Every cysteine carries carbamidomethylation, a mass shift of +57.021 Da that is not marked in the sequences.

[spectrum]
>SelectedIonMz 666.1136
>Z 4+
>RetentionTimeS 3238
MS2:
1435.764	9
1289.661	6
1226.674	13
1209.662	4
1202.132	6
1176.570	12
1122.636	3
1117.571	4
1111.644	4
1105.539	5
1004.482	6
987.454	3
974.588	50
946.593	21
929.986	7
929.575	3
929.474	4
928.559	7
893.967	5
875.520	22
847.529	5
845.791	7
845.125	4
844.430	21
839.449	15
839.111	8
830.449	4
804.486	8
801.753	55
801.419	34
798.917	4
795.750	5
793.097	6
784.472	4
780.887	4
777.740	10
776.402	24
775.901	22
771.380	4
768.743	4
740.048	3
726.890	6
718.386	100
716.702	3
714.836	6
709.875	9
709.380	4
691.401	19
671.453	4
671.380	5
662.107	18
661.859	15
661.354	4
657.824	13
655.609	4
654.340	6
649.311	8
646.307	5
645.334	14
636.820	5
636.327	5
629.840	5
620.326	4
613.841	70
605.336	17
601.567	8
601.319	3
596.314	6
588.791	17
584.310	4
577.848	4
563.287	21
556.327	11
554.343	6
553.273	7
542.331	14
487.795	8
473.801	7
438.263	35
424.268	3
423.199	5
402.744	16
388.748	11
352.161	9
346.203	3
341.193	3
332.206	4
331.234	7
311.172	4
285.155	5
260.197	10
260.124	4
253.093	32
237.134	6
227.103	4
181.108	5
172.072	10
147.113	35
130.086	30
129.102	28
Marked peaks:
147.113,y1 +K
260.197,y2 +L
331.234,y3 +A
671.453,y6 +RAL
928.559,y8 +QE
1122.636,y10 +GH
1209.662,y11 +S
605.336,y11^2+
1435.764,y13 +PE
718.386,y13^2+
775.901,y14^2+ +D
844.430,y15^2+ +H
563.287,y15^3+
893.967,y16^2+ +V
596.314,y16^3+
929.474,y17^2+ +A
793.097,y21^3+
172.072,b2 +GN
285.155,b3 +L
554.343,b5 +IR
691.401,b6 +H
346.203,b6^2+
804.486,b7 +L
402.744,b7^2+
875.520,b8 +A
438.263,b8^2+
974.588,b9 +V
487.795,b9^2+
1111.644,b10 +H
556.327,b10^2+
1226.674,b11 +D
613.841,b11^2+
726.890,b13^2+ +PE
798.917,b15^2+ +SG
740.048,b20^3+
777.740,b21^3+ +L
801.419,b22^3+ +A
839.111,b23^3+ +L
129.102,y1-H2O
130.086,y1-NH3
661.354,y12-NH3^2+
709.380,y13-H2O^2+
709.875,y13-NH3^2+
847.529,a8
946.593,a9
661.859,p-NH3^4+
227.103,int. PE
237.134,int. VH
253.093,int. HD
352.161,int. VHD
423.199,int. AVHD
662.107,p-NH3^4+ isotope
776.402,y14^2+ isotope
801.753,b22^3+ isotope
839.449,b23^3+ isotope
Ranking:
  GNLIRHLAVHDPESGHQERALALK (prob. 0.99)
Precursor error: -0.2 ppm
Matched intensity: 77%
Bonds covered: 18 of 23
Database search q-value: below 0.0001
From protein: Transcriptional repressor CTCFL-like (LOC113503682, A0A7E5WLA4)
Location: 489-512
Organism: Trichoplusia ni
Order not shown by the fragments: G1-N2, I4-R5, P12-E13, Q17-E18, R19-A20

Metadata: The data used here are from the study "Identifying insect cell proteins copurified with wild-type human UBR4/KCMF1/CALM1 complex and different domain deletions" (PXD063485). The sample comes from Trichoplusia ni. The sample: strain: High Five cells; material: purified recombinant human UBR4/KCMF1/CALM1 complex with copurified insect proteins; extract: HisTrap affinity and size-exclusion purification. The protease here was trypsin. Measured on Orbitrap Exploris 480 (HCD).